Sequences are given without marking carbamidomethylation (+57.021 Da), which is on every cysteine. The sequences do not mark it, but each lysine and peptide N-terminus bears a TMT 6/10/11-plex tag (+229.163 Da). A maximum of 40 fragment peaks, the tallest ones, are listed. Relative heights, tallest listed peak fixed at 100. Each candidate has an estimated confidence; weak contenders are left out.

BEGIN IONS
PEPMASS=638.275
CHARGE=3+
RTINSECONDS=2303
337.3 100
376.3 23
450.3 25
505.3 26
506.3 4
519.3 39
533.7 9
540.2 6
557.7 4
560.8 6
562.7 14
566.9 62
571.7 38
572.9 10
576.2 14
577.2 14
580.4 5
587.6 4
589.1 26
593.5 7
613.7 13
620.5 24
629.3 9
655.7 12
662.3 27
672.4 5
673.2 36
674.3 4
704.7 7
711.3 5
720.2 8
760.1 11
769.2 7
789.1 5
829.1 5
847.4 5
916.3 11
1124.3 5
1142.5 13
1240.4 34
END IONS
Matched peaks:
337.3,y4 2+
376.3,y1
450.3,y6 2+
505.3,y2
506.3,y2 M+1
533.7,y7 2+
571.7,b8-H3PO4 2+
576.2,y3
577.2,y8 2+
620.5,b8 2+ or b9-H3PO4 2+
655.7,b10-H3PO4 2+
662.3,b4-H3PO4
673.2,y4
674.3,y4 M+1
704.7,b10 2+
720.2,b11-H3PO4 2+
760.1,b4
769.2,b11 2+
829.1,b5-H2O
847.4,b5
916.3,b6-H3PO4
1142.5,b8-H3PO4
1240.4,b8
Candidate: S[Phospho]PS[Phospho]VSS[Phospho]PEPAEK [probable, 90%]; alternatively S[Phospho]PSVS[Phospho]S[Phospho]PEPAEK [unlikely, 5%]
Too few site-determining ions to place the modification firmly.
Molecular formula: C67[13C]8H126N15[15N]2O34P3; Organism: Homo sapiens; Neutral mass: 1911.803 Da; Order taken from the database: S1-V4, P7-E8

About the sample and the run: The sample was sourced from Homo sapiens. The study examines how short (3 h) amino acid withdrawal remodels the phosphoproteome of cytosolic and nuclear fractions of HEK293T cells. Fractionated samples from fed and starved cells were combined by TMT labelling, enriched for phosphopeptides and split into high-pH fractions. Experimental condition: strain: HEK293T; material: cells; extract: phosphopeptide enrichment (Fe-NTA); fraction: 1. Digestion: trypsin. Spectra were recorded on Orbitrap Fusion Lumos using CID fragmentation. Expect fragment mass errors of up to 0.5 m/z.